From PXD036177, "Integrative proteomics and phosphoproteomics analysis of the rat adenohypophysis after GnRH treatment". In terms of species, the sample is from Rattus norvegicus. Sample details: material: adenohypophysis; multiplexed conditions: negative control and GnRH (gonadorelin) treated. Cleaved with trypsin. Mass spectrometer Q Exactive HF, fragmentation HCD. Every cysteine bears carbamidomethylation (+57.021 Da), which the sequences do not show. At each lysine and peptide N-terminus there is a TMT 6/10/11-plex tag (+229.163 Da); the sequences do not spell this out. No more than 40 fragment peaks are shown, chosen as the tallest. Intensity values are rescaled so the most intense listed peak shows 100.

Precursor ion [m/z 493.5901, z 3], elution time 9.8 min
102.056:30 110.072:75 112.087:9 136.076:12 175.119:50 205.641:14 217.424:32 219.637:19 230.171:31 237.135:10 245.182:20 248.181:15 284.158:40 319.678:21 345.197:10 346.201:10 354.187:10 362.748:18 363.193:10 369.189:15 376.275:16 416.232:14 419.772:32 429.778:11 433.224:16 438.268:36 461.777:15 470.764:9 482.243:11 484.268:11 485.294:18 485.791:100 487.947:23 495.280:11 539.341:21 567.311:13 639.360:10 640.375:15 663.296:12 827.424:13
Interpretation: AHEASSAVQHVN
Match confidence: speculative
Annotation: 102.056 imm E, 110.072 imm H, 219.637 b2²⁺, 230.171 tag ion, 284.158 b3²⁺, 319.678 b4²⁺, 354.187 b5-H2O²⁺, 363.193 b5²⁺, 369.189 y3, 433.224 b7-H2O²⁺, 438.268 b2, 567.311 b3